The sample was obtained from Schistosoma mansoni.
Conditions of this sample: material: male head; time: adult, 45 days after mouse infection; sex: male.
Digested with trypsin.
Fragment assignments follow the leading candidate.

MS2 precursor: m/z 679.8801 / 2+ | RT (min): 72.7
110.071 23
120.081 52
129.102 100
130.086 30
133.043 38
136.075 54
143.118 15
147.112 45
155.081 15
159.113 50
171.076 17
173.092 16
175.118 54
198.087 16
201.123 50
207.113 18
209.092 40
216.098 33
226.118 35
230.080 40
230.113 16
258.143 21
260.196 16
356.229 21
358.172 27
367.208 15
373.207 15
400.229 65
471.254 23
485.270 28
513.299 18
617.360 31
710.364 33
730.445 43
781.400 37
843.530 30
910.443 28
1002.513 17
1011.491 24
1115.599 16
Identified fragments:
y1-18 129.10
y1-17 130.09
y1 147.11
b2-18 155.08
b2 173.09
SGA-18 internal 198.09
SGA internal 216.10
LSG internal 258.14
y2 260.20
y6-17 513.30
y7 617.36
y8 730.45
y9 843.53
Candidate peptides:
1. ATNTQLLSGAAAIK | 0.90
Formula: C58H103N17O20
Precursor error: -8.0 ppm
Explained intensity: 33%
Cleavages seen: 6 of 13
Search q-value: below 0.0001
Probable co-eluting peptide: SVC(+57.02)TEAGMYAIR (2+), giving y1 175.12, y6 710.36, y7 781.40, y8 910.44, y9 1011.49